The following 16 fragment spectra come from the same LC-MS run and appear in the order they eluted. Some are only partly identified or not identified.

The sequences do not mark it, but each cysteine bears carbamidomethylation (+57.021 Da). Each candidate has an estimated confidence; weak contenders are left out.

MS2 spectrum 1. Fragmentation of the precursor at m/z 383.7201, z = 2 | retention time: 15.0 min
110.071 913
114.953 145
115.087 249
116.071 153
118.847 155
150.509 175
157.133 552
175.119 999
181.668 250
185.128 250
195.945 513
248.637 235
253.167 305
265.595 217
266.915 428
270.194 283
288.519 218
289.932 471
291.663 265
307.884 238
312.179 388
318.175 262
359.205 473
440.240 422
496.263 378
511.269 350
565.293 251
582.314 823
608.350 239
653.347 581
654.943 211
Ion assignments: [(110.071, "immonium H"), (157.133, "a2"), (175.119, "y1"), (185.128, "b2"), (291.663, "y5^2"), (312.179, "y2"), (440.240, "y3"), (511.269, "y4"), (565.293, "y5-NH3"), (582.314, "y5"), (653.347, "y6")]
Best candidate: LAAAQHR, probability 0.50; alternatively IAAAQHR, probability 0.50
I/L variants: identical fragment masses.

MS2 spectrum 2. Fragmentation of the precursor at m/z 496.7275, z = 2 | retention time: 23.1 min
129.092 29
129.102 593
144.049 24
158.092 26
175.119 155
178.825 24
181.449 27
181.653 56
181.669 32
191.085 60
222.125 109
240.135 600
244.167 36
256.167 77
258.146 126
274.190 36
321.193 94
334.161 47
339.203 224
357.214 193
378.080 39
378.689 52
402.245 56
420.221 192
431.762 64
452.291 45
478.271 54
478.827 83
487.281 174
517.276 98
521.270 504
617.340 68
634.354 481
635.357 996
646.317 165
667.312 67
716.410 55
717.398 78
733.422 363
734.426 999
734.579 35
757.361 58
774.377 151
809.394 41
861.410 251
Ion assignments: [(158.092, "y1-NH3"), (175.119, "y1"), (191.085, "a2"), (274.190, "y2"), (378.689, "y6-H2O^2"), (402.245, "y3"), (517.276, "y4"), (646.317, "y5"), (757.361, "y6-NH3"), (774.377, "y6"), (861.410, "y7")]
Best candidate: MSQEDQVR, probability 0.90

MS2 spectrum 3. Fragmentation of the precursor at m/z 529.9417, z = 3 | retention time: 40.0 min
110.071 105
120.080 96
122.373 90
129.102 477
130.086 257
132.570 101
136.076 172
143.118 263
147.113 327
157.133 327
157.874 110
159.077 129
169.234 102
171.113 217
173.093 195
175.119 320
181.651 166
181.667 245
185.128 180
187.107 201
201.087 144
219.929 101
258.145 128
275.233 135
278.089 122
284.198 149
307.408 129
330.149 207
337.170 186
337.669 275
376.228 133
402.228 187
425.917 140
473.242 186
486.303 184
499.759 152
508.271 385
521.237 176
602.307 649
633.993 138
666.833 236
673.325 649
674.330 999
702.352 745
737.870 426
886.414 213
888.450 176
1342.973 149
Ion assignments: [(157.133, "a2"), (175.119, "y1"), (185.128, "b2"), (258.145, "int. GIS"), (402.228, "y7^2"), (499.759, "y9-NH3^2"), (508.271, "y9^2"), (602.307, "y11^2"), (666.833, "y12^2"), (702.352, "y13^2"), (737.870, "y14^2"), (886.414, "b9")]
Best candidate: LAAESTPDTNGISRR, probability 0.99

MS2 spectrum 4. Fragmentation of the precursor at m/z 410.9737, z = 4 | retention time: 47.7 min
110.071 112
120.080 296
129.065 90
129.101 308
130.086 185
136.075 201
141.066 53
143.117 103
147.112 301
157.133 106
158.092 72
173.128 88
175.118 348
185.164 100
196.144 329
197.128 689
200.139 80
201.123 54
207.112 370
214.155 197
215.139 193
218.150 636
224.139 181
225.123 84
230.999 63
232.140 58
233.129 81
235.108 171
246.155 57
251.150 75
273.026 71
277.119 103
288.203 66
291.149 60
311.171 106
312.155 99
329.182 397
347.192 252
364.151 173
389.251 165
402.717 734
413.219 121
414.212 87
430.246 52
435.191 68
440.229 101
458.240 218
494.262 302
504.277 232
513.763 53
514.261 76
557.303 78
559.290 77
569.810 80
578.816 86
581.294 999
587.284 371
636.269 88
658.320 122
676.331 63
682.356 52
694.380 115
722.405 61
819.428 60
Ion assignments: [(158.092, "y1-NH3"), (175.118, "y1"), (215.139, "a2"), (225.123, "b2-H2O"), (458.240, "y7^2"), (513.763, "y8-NH3^2"), (569.810, "y9-H2O^2"), (578.816, "y9^2")]
Best candidate: LEEILQSRPEDRR, probability 0.90
Probably mixed in: QLSFEAK (2+, m/z 411.72): y1 147.112, y2 218.150, b3 329.182, y3 347.192, y4 494.262, y5 581.294, b6 676.331, y6 694.380

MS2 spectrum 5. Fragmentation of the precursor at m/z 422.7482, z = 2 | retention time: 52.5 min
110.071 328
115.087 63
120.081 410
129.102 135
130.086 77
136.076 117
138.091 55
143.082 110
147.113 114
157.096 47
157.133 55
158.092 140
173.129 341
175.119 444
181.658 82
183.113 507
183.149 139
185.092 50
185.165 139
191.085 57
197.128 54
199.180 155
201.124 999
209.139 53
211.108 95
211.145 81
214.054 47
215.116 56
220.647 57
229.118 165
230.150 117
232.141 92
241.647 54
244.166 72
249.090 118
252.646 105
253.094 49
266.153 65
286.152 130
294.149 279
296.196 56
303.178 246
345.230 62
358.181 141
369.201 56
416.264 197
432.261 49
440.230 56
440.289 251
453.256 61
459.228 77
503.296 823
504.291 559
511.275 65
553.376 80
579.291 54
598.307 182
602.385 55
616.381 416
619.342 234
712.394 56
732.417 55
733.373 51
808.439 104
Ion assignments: [(158.092, "y1-NH3"), (175.119, "y1"), (201.124, "a2"), (211.108, "b2-H2O"), (215.116, "y2-NH3"), (229.118, "b2"), (232.141, "y2"), (286.152, "y3-NH3"), (303.178, "y3"), (416.264, "y4"), (503.296, "y5"), (616.381, "y6")]
Best candidate: EVISIAGR, probability 0.99
Probably mixed in: TM(+15.99)IPPLSAAGHR (3+, m/z 422.89): b2 249.090, y3 369.201, b4 459.228, y5 511.275, y6 598.307, y8 808.439

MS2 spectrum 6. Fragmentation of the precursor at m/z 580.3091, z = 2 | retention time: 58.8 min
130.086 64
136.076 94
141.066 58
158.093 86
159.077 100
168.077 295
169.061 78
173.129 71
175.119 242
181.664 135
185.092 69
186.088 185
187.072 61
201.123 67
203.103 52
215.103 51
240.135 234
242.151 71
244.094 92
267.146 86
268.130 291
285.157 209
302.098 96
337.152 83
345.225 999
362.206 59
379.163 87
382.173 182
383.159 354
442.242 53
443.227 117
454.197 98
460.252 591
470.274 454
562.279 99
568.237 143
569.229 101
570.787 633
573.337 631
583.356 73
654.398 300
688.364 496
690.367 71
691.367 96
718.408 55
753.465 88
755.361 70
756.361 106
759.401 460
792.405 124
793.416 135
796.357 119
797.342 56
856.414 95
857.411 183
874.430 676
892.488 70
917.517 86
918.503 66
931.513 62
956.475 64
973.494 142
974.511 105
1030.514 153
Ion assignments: [(136.076, "immonium Y"), (158.093, "y1-NH3"), (175.119, "y1"), (244.094, "b3"), (470.274, "y4"), (583.356, "y5"), (654.398, "y6"), (753.465, "y7")]
Best candidate: AGDYVAIPPTR, probability 0.90

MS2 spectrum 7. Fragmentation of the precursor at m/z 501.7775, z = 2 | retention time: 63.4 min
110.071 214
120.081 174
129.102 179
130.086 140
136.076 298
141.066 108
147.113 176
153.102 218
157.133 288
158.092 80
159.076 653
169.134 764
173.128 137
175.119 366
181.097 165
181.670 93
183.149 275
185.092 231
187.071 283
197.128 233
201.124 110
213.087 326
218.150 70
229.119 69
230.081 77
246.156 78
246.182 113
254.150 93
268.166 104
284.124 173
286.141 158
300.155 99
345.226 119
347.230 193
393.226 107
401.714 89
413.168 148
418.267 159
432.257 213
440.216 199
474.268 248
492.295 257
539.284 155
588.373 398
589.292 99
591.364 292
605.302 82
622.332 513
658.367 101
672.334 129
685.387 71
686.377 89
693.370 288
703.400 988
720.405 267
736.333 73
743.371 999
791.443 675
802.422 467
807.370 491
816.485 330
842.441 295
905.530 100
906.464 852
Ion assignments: [(129.102, "y1-H2O"), (130.086, "y1-NH3"), (147.113, "y1"), (159.076, "a2"), (187.071, "b2"), (246.182, "y2"), (286.141, "int. IDG"), (300.155, "b3"), (347.230, "y3"), (418.267, "y4"), (588.373, "y6"), (685.387, "y7-H2O"), (686.377, "y7-NH3"), (703.400, "y7"), (816.485, "y8")]
Best candidate: DAIDGLATVK, probability 0.99

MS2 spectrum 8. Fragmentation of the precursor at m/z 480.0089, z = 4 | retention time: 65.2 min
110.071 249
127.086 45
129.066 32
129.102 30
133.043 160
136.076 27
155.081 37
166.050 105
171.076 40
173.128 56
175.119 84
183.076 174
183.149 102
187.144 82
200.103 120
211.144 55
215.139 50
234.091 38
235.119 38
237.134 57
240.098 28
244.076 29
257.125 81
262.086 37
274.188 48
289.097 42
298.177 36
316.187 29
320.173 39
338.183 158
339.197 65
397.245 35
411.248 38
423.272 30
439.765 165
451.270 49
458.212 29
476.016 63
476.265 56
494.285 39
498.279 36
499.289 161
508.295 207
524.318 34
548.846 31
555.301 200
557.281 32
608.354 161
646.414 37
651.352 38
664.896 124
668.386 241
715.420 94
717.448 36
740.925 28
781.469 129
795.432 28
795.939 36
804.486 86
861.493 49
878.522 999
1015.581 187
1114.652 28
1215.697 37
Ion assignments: [(110.071, "immonium H"), (129.066, "int. GA"), (133.043, "immonium C(cam)"), (175.119, "y1"), (183.076, "b2-NH3"), (183.149, "int. PL-CO"), (187.144, "int. TI-CO"), (200.103, "b2"), (211.144, "int. PL"), (215.139, "int. TI"), (234.091, "int. CT-CO"), (235.119, "int. HP"), (237.134, "int. VH"), (240.098, "b3-NH3"), (244.076, "int. CT-H2O"), (257.125, "b3"), (262.086, "int. CT"), (274.188, "y2"), (289.097, "int. GAC"), (298.177, "int. TIT-H2O"), (316.187, "int. TIT"), (320.173, "int. TVH-H2O"), (338.183, "int. TVH"), (339.197, "y9^3"), (411.248, "y3"), (439.765, "y8^2"), (451.270, "int. ITVH"), (498.279, "y4"), (499.289, "y9-H2O^2"), (508.295, "y9^2"), (555.301, "y5"), (608.354, "y11^2"), (651.352, "y6-NH3"), (664.896, "y12^2"), (668.386, "y6"), (715.420, "y13^2"), (781.469, "y7"), (795.432, "y14^2"), (795.939, "y14^2 iso1"), (861.493, "y8-NH3"), (878.522, "y8"), (1015.581, "y9"), (1114.652, "y10"), (1215.697, "y11")]
Best candidate: AQGACTITVHPLLGSHVR, probability 0.99

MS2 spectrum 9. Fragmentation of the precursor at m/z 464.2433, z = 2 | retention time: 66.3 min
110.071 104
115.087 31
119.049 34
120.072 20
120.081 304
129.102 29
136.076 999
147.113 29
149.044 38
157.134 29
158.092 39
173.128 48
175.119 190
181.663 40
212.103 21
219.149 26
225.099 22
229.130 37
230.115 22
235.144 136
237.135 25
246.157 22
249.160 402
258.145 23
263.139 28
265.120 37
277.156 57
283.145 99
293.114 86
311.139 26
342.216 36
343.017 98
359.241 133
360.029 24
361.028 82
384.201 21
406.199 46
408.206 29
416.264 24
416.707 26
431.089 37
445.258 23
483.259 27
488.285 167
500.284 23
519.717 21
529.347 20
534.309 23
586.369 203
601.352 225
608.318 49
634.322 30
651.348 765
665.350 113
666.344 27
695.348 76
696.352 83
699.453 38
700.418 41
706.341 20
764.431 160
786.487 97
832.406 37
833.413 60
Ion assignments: [(136.076, "immonium Y"), (158.092, "y1-NH3"), (175.119, "y1"), (235.144, "a2"), (263.139, "b2"), (534.309, "y4"), (601.352, "y5-CH4SO"), (665.350, "y5"), (700.418, "y6-CH4SO")]
Best candidate: YVMM(+15.99)VLR, probability 0.95

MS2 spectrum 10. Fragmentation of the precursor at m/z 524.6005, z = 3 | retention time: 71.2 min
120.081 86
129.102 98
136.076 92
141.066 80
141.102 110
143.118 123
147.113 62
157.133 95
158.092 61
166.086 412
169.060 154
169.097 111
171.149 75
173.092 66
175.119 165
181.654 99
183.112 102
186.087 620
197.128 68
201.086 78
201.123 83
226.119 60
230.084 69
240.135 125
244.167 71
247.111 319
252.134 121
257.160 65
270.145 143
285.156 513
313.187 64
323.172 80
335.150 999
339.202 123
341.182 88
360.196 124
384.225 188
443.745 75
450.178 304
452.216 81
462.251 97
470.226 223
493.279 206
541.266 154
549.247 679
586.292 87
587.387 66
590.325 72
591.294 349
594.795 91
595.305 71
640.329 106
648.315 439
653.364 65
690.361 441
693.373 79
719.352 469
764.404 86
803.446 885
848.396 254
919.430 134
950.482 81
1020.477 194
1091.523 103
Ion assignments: [(141.102, "int. PA-CO"), (158.092, "a2"), (169.060, "b2-NH3"), (169.097, "int. PA"), (173.092, "int. AT"), (175.119, "y1"), (186.087, "b2"), (197.128, "int. VP"), (201.086, "int. AE"), (252.134, "int. PAT-H2O"), (257.160, "a3"), (270.145, "int. PAT"), (285.156, "b3"), (313.187, "int. NVV"), (335.150, "y2"), (341.182, "int. PATA"), (384.225, "b4"), (450.178, "y3"), (470.226, "int. PATAE"), (541.266, "int. PATAEA"), (549.247, "y4"), (594.795, "y11^2"), (648.315, "y5"), (653.364, "b7"), (719.352, "y6"), (848.396, "y7"), (919.430, "y8"), (1020.477, "y9"), (1091.523, "y10")]
Best candidate: ANVVPATAEAVVDCR, probability 0.99
Probably mixed in: VM(+15.99)LVEVMGR (2+, m/z 525.28): b2 247.111, b3 360.196, y4 462.251, y5 591.294, y6 690.361, y7 803.446, y8 950.482

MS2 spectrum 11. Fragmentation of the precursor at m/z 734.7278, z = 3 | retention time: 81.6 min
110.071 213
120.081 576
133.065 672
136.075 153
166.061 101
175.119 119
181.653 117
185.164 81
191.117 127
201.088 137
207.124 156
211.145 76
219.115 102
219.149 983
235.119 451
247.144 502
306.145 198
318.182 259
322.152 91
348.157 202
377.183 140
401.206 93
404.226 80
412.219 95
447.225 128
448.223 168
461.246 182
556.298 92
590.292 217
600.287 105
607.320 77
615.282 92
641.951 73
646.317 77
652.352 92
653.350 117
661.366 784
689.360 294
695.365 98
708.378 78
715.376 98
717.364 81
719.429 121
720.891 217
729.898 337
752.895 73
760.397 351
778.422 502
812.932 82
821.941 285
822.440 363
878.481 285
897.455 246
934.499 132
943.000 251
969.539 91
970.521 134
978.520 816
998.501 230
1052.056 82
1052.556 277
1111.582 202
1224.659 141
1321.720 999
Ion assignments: [(110.071, "immonium H"), (120.081, "immonium F"), (175.119, "y1"), (191.117, "int. FA-CO"), (201.088, "int. AE"), (207.124, "int. PH-CO"), (211.145, "int. PL"), (219.115, "int. FA"), (219.149, "a2"), (235.119, "int. PH"), (247.144, "b2"), (318.182, "b3"), (322.152, "int. SPH"), (348.157, "int. FAE"), (401.206, "int. AELS"), (447.225, "b4"), (461.246, "y4"), (556.298, "y10^2"), (590.292, "y5"), (661.366, "y12^2"), (689.360, "y6"), (720.891, "y13-H2O^2"), (729.898, "y13^2"), (760.397, "y7"), (778.422, "y14^2"), (812.932, "y15-H2O^2"), (821.941, "y15^2"), (822.440, "y15^2 iso1"), (878.481, "y16^2"), (897.455, "y8"), (934.499, "y17-NH3^2"), (943.000, "y17^2"), (998.501, "y9"), (1052.056, "y19^2"), (1111.582, "y10"), (1224.659, "y11"), (1321.720, "y12")]
Best candidate: VFAELSPHPLLTHAVEQTGR, probability 0.99

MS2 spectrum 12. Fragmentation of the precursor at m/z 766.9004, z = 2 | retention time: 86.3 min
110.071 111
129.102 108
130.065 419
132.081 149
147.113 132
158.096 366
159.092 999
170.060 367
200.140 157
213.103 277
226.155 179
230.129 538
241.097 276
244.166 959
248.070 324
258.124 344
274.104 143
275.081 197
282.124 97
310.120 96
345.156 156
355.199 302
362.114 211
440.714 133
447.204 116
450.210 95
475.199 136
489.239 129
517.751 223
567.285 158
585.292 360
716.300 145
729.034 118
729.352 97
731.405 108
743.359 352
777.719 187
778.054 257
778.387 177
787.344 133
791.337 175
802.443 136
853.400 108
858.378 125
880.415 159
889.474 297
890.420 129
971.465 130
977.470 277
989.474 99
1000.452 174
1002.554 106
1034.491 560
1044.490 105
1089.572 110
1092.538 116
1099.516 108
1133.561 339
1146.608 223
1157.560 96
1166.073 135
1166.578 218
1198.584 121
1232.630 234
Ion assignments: [(274.104, "b3"), (731.405, "y7"), (802.443, "y8"), (889.474, "y9"), (1002.554, "y10"), (1146.608, "y12")]
Best candidate: TGDLGSLSAAGDLSIR, probability 0.90
Probably mixed in: WASCNIFSTQDHAAAAVVVGPHGTPDEPK (4+, m/z 766.37): y1 147.113, y2 244.166, b2 258.124, b3 345.156, y5 585.292, y7 743.359, y8 880.415, y9 977.470, y10 1034.491, y11 1133.561, y12 1232.630

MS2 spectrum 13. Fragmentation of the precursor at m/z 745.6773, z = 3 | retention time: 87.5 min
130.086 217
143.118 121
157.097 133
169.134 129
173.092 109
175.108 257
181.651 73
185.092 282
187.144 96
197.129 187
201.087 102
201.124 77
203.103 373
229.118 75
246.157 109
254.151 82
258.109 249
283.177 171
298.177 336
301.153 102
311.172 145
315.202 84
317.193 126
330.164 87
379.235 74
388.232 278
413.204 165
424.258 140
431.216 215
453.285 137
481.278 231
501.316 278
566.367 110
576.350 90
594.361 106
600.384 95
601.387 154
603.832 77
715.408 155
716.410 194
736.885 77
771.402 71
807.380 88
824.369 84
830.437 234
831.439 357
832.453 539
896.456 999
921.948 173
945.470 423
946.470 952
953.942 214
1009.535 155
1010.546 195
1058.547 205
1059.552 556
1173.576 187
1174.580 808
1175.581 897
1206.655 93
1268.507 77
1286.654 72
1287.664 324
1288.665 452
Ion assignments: [(173.092, "a2"), (201.087, "b2"), (246.157, "y2"), (258.109, "b3"), (824.369, "y8"), (921.948, "y17-CH4SO^2"), (953.942, "y17^2"), (1268.507, "y11")]
Best candidate: AEGAPDTVILHCFSSDAAM(+15.99)AR, probability 0.90
Probably mixed in: TTLDLDDDVIAAAR (2+, m/z 744.88): b2 203.103, y3 317.193, y4 388.232, b4 431.216, y5 501.316, y6 600.384, y7 715.408, y8 830.437, y9 945.470, y10 1058.547, y11 1173.576, y12 1286.654

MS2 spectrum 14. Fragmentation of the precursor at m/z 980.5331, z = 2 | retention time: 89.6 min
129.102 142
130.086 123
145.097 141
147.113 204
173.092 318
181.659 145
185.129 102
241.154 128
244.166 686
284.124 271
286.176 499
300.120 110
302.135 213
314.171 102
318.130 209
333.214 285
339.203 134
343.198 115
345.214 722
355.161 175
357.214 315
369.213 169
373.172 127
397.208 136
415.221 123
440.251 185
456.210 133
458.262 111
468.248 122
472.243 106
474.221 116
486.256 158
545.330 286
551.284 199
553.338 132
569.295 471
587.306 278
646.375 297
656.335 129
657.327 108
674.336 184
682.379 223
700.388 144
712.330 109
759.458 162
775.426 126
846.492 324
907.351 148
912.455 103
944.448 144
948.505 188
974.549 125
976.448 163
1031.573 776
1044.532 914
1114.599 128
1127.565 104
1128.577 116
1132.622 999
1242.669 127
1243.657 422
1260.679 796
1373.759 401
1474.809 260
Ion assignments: [(129.102, "y1-H2O"), (130.086, "y1-NH3"), (145.097, "a2"), (147.113, "y1"), (173.092, "b2"), (185.129, "int. AI"), (244.166, "y2"), (284.124, "int. AET-H2O"), (286.176, "b3"), (302.135, "int. AET"), (314.171, "int. IAE"), (339.203, "b4-H2O"), (343.198, "int. TLQ"), (345.214, "y3"), (357.214, "b4"), (415.221, "int. IAET"), (458.262, "a5"), (468.248, "b5-H2O"), (472.243, "int. ETLQ"), (486.256, "b5"), (545.330, "y5"), (569.295, "b6-H2O"), (587.306, "b6"), (646.375, "y6"), (682.379, "b7-H2O"), (700.388, "b7"), (759.458, "y7"), (846.492, "y8"), (974.549, "y9"), (1031.573, "y10"), (1132.622, "y11"), (1242.669, "y12-H2O"), (1243.657, "y12-NH3"), (1260.679, "y12"), (1373.759, "y13"), (1474.809, "y14")]
Best candidate: TAIAETLQTGQSLTSITPK, probability 0.99
Probably mixed in: TTDVTGVVTLPEGTEM(+15.99)VM(+15.99)PGDNTNISVK (3+, m/z 979.81): b3 318.130, y3 333.214, b7 674.336, y7 775.426, y10 1044.532

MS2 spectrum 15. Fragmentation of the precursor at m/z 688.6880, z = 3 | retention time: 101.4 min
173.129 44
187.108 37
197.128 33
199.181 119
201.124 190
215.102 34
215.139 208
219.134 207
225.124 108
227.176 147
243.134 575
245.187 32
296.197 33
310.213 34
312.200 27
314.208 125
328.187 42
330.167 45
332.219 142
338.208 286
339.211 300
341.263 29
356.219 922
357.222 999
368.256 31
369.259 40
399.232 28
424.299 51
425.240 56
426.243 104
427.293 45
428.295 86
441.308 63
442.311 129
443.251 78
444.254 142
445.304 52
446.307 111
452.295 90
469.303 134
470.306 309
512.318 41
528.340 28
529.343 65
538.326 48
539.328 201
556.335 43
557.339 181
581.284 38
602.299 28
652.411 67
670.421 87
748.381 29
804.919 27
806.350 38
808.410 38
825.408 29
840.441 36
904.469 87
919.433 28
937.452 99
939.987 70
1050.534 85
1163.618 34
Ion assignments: [(399.232, "y3-NH3"), (748.381, "y13^2"), (804.919, "y14^2"), (840.441, "y15^2"), (904.469, "y17^2"), (939.987, "y18^2")]
Best candidate: NAAGAALTSLADSADRYLQR, probability 0.90
Probably mixed in: DVLLEQVWGYR (2+, m/z 689.36): b2 215.102, b3 328.187, y4 581.284, y6 808.410, y7 937.452, y8 1050.534, y9 1163.618

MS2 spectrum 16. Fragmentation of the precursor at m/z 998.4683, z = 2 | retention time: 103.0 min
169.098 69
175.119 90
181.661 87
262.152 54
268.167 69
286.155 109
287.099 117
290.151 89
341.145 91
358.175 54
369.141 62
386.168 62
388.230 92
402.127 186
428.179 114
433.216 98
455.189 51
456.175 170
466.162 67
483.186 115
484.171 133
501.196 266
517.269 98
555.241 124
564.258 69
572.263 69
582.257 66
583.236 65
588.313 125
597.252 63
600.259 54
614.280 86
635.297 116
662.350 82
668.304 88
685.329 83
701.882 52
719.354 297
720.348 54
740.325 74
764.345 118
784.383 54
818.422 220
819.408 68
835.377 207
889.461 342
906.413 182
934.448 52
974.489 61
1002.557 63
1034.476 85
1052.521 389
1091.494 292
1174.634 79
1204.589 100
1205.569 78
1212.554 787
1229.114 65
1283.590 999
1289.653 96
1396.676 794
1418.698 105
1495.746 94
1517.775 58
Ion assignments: [(175.119, "y1"), (287.099, "int. DGN"), (358.175, "a4"), (369.141, "b4-NH3"), (386.168, "b4"), (388.230, "y4"), (402.127, "int. DGND"), (483.186, "b5-H2O"), (484.171, "b5-NH3"), (501.196, "b5"), (517.269, "y5"), (582.257, "b6-H2O"), (583.236, "b6-NH3"), (588.313, "y6"), (600.259, "b6"), (719.354, "y7"), (784.383, "b8"), (818.422, "y8"), (889.461, "y9"), (1052.521, "y10"), (1212.554, "y11"), (1283.590, "y12"), (1396.676, "y13"), (1495.746, "y14")]
Best candidate: VDGNDVLACYAVMAEAAAR, probability 0.99

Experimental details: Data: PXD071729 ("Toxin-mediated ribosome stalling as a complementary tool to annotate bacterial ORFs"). organism=Mycobacterium tuberculosis H37Rv. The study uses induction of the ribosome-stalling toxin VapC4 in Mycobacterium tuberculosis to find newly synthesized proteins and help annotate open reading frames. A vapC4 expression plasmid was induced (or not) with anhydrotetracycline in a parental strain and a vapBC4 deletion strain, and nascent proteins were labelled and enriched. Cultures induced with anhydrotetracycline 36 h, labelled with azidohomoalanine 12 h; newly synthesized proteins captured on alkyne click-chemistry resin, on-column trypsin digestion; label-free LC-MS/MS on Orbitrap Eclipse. Protein digestion was performed with trypsin. Acquisition was done on Orbitrap Eclipse.